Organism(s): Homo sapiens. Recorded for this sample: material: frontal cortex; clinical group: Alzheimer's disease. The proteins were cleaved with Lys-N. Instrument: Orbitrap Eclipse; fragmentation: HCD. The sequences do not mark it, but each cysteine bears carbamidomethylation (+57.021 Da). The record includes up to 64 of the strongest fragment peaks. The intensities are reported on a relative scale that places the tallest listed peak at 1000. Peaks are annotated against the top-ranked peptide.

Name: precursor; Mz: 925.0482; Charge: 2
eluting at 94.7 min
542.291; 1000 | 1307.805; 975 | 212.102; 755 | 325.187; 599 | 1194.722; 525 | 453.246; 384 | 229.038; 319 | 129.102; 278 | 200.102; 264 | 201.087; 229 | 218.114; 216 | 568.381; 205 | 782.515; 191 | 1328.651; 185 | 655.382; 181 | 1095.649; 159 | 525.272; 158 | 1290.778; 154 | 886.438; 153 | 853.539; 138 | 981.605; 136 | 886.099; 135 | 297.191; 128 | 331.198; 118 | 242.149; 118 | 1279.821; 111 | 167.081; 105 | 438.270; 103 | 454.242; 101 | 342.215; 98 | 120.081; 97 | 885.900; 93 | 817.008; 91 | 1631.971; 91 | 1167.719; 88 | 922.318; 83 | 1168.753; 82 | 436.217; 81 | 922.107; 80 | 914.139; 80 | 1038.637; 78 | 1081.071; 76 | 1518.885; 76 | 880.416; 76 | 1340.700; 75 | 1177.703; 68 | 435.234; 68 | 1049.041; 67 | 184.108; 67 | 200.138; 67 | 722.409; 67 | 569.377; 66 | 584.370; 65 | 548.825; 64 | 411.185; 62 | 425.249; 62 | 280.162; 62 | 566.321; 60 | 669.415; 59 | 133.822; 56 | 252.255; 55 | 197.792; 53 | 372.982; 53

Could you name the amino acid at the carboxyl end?
A, that is, alanine.

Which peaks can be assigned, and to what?
542.291 -> y5, 1307.805 -> b14, 212.102 -> internal-PN, 325.187 -> internal-LPN, 1194.722 -> b13, 453.246 -> internal-PNIQ, 200.102 -> y2-H2O, 201.087 -> y2-NH3, 218.114 -> y2, 568.381 -> b6, 782.515 -> b8, 655.382 -> y6, 1095.649 -> b12, 525.272 -> y5-NH3, 1290.778 -> b14-NH3, 853.539 -> b9, 981.605 -> b10, 331.198 -> y3, 242.149 -> internal-IQ, 438.270 -> internal-LPNI, 1631.971 -> b17, 1038.637 -> b11, 1518.885 -> b16, 1177.703 -> b13-NH3, 184.108 -> internal-PN-CO

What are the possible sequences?
KLLGGVTIAQGGVLPNIQA (99%)

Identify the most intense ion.
m/z 542.291 is assigned as y5, that is, the last 5 residues (PNIQA), charge 1+.

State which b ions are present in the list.
b6, b8, b9, b10, b11, b12, b13, b14, b16 and b17.

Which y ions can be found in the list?
y2, y3, y5 and y6.

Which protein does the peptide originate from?
Histone H2A type 1-A (H2AC1, Q96QV6), residues 96 to 114 (other genes whose proteins hold it: 2).